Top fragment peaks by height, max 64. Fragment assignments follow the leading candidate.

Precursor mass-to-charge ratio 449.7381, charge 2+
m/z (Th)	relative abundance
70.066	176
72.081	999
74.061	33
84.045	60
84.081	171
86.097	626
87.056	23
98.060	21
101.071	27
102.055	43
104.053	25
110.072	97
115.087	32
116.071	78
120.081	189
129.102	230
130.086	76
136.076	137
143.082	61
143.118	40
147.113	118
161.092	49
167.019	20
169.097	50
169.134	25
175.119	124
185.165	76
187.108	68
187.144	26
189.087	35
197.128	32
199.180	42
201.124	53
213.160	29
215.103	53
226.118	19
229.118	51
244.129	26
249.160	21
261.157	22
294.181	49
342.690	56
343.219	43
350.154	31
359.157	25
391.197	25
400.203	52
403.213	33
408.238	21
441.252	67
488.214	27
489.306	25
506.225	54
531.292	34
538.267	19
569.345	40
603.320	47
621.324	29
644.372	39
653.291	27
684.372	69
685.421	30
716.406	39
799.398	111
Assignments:
147.113: y1
294.181: y2
441.252: y3
569.345: y4
684.372: y5
342.690: y5^2+
799.398: y6
400.203: y6^2+
215.103: b2
129.102: y1-H2O
130.086: y1-NH3
391.197: y6-H2O^2+
187.108: a2
359.157: internal DDK
506.225: internal DDKF
538.267: internal DKFF
72.081: immonium V
84.081: immonium K-NH3
120.081: immonium F
Peptide call: VDDKFFK
Assignment confidence: 99%
Calculated mass: 897.4596 Da
Backbone bonds with an ion: 6 of 6
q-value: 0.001
Protein: U3 small nucleolar ribonucleoprotein protein MPP10 (MPHOSPH10, O00566)
Protein positions: 200-206
Protein's organism: Homo sapiens
Peptide ends: one end was not made by the enzyme
Residues the ladder does not order: none

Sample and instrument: Taxon: Homo sapiens. Proteins were digested with trypsin. Data were collected with HCD fragmentation on Q Exactive HF.